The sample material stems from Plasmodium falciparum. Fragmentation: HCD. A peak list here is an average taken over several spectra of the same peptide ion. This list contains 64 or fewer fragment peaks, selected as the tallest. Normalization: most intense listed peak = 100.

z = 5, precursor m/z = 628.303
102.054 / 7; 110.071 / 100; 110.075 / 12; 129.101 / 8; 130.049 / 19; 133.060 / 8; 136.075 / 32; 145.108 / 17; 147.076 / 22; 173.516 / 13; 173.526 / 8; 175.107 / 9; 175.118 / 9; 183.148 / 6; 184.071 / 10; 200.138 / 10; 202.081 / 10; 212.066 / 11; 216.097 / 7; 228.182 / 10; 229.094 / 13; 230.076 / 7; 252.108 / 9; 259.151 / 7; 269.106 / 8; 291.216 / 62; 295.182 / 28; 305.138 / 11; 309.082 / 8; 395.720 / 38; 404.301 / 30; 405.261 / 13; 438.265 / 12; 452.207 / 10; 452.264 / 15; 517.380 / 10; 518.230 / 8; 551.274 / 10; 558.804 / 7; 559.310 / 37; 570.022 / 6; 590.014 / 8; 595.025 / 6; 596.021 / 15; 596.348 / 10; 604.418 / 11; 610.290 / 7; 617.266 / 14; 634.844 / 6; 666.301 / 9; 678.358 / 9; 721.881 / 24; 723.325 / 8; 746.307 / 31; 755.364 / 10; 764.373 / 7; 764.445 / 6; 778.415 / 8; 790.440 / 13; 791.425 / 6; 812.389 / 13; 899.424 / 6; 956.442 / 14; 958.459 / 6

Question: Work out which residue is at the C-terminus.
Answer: Lysine, i.e. K.

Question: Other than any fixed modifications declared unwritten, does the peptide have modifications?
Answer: Yes, the peptide bears an iTRAQ 4-plex tag on the N-terminus, an iTRAQ 4-plex tag on K1, phosphorylation on S11, carbamidomethylation on C19 and an iTRAQ 4-plex tag on K23.

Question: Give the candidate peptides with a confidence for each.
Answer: (+144.10)-K(+144.10)GDSNIVDMHS(+79.97)NDNIHNNC(+57.02)SLIK(+144.10), 98%

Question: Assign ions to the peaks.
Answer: {"y1+": 291.216, "y2+": 404.301, "y3+": 517.380, "y4+": 604.418, "y5+": 764.445, "b3++": 295.182, "b5+": 790.440, "b5++": 395.720, "b6++": 452.264, "b8++": 559.310, "b14-H3PO4++": 899.424, "immonium H": 110.071, "whole tag": 145.108}

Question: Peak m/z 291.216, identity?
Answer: m/z 291.216 corresponds to y1+, i.e. the last residue (K), charge 1+.

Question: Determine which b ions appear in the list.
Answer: b3, b5, b6 and b8.

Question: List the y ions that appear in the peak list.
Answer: y1, y2, y3, y4 and y5.